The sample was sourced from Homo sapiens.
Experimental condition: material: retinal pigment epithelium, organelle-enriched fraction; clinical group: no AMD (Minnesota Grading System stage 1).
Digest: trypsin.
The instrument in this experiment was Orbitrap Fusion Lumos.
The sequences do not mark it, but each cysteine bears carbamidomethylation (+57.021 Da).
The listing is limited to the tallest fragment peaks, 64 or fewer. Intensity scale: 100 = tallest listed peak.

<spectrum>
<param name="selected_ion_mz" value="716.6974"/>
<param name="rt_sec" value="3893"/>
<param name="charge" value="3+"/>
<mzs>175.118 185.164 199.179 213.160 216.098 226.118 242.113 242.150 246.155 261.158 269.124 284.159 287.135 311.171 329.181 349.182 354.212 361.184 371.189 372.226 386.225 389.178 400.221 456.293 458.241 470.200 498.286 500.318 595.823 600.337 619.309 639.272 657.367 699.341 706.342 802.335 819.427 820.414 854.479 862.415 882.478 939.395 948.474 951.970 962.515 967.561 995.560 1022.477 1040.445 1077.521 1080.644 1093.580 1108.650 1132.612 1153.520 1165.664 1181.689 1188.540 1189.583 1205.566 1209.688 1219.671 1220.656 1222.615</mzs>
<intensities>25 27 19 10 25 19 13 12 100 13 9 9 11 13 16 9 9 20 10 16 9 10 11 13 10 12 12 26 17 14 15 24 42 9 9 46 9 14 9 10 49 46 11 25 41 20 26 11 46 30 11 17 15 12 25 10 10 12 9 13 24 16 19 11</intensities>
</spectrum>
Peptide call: RSVIGSGPQLLTHYYDDAR, near certain, 99%
Modifications: none
Chemical formula: C94H146N28O30
Calculated monoisotopic mass: 2147.0760 Da
Intensity explained: 55%
Bond coverage: 11 of 18
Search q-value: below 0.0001
From protein: Long-chain-fatty-acid--CoA ligase 6 (ACSL6, Q9UKU0)
Protein positions: 72-90
Precursor neutral mass: 2147.070 Da
Order not fixed by the main ion series: R1-I4, G5-G7, P8-Q9, Y15-D16
Assigned peaks:
y1 175.118
VI-CO internal 185.164
VI internal 213.160
PQ internal 226.118
SGP internal 242.113
QL internal 242.150
y2 246.155
y3 361.184
b4 456.293
y7²⁺ 470.200
b10²⁺ 498.286
y5 639.272
b7 657.367
y6 802.335
a9 854.479
b9 882.478
y7 939.395
b17²⁺ 951.970
a10 967.561
b10 995.560
y8 1040.445
a11 1080.644
b11 1108.650
y9 1153.520
b12 1209.688